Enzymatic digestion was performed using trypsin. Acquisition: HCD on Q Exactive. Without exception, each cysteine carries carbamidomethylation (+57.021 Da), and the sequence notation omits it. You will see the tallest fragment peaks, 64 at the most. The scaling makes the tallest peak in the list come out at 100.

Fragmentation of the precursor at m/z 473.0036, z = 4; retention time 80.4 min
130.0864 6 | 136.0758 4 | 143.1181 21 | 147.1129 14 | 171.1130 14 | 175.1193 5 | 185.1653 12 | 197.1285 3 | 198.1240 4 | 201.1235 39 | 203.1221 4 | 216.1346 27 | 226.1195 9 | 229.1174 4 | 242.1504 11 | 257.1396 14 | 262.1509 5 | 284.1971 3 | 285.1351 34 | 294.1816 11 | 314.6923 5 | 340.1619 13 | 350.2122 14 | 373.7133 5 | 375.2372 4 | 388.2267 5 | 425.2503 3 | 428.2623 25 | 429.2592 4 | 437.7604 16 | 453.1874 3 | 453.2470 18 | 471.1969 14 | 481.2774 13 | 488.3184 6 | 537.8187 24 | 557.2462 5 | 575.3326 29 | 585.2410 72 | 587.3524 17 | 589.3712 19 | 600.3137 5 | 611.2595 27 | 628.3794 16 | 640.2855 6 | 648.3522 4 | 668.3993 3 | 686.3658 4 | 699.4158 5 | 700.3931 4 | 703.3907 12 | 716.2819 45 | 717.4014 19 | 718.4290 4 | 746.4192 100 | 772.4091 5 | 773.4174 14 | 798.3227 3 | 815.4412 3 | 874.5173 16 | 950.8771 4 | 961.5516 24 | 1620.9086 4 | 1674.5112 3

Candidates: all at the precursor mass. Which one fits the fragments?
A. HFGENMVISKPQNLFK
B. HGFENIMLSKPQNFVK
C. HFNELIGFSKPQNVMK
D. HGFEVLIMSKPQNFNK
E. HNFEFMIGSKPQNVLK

Option A, HFGENMVISKPQNLFK.

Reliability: 0.90
Identified fragments:
130.0864,y1-NH3+
147.1129,y1+
198.1240,int PQ-CO
201.1235,int IS
216.1346,int SK
226.1195,int PQ
257.1396,a2+
285.1351,b2+
294.1816,y2+
340.1619,int PQN
373.7133,y6++
437.7604,y7++
453.1874,b4-H2O+
453.2470,int PQNL
471.1969,b4+
481.2774,y8++
537.8187,y9++
557.2462,a5+
585.2410,b5+
587.3524,y10++
600.3137,int PQNLF
716.2819,b6+
746.4192,y6+
798.3227,b7-NH3+
874.5173,y7+
961.5516,y8+